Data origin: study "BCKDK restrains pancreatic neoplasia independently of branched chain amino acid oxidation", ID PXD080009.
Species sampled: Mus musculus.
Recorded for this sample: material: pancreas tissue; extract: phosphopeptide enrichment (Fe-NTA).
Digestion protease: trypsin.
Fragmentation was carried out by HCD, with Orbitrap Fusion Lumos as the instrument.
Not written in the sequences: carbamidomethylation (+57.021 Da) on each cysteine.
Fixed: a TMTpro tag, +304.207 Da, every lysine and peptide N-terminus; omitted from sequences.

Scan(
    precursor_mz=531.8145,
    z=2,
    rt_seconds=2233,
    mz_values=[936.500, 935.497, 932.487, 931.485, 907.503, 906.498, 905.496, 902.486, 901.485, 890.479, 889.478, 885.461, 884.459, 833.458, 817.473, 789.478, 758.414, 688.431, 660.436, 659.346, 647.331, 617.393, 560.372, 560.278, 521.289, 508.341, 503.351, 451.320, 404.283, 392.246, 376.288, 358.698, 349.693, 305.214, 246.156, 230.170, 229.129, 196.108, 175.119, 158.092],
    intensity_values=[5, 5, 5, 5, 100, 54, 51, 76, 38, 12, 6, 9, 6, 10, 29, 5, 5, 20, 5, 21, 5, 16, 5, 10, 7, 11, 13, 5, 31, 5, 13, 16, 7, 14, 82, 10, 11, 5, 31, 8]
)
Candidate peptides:
- VVGGAEAR (0.99)
PTMs: only the fixed ones
Monoisotopic mass: 1061.6154 Da
Precursor error: -0.9 ppm
Share of listed intensity explained: 41%
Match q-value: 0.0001
Organism: Mus musculus
Neutral mass: 1061.614 Da
Order not shown by the fragments: none
Annotation:
m/z 246.156: y2
m/z 404.283: b1
m/z 175.119: y1
m/z 817.473: b6
m/z 659.346: y7
m/z 688.431: b5
m/z 617.393: b4
m/z 305.214: whole tag
m/z 503.351: b2
m/z 376.288: a1
m/z 229.129: y2-NH3
m/z 560.278: y6
m/z 158.092: y1-NH3
m/z 560.372: b3
m/z 789.478: a6
m/z 660.436: a5